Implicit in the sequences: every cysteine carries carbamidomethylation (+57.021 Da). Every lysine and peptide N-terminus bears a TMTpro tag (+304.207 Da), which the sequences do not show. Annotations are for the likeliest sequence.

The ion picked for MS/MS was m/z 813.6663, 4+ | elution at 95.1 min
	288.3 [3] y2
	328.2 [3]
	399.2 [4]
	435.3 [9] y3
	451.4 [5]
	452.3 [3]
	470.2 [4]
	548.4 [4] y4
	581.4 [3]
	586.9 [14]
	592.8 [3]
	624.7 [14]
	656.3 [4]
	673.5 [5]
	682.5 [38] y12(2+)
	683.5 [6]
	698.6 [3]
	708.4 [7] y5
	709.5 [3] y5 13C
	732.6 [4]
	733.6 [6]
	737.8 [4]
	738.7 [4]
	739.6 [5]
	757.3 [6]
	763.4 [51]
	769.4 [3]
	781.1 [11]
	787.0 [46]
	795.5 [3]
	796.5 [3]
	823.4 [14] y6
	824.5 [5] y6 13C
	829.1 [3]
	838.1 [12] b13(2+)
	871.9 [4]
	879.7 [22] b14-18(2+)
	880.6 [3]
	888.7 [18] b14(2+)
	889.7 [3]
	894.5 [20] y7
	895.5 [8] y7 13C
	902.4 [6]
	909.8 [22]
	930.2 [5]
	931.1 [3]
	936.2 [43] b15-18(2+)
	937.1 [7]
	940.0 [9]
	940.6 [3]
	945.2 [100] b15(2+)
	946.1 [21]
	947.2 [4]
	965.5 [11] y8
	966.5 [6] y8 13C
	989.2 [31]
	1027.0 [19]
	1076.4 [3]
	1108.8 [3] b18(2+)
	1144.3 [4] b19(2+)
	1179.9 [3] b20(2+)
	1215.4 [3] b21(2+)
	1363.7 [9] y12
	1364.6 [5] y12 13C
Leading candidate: AMAVLTDHPYASLTLPDDAAADCLFLR (near certain, 99%)
Mods: only the fixed ones; Formula: C138[13C]7H228N34[15N]2O44S2; Intensity explained: 49%; Protein match: Putative hydrolase DDAH2 (DDAH2, O95865); Residues: 198-224

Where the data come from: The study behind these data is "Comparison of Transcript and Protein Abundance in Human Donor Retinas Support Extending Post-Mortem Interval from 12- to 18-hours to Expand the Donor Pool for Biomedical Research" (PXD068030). The specimen is from Homo sapiens. The sample: material: retina (macular punch inferior to fovea); mixed in multiplex: post-mortem interval 12 h and 18 h, 7 donors; fraction: high pH fraction 29% acetonitrile. Protein digestion was performed with trypsin. Precursors were fragmented using CID; instrument: Orbitrap Eclipse. Fragment masses are of low resolution, good to about 0.5 m/z.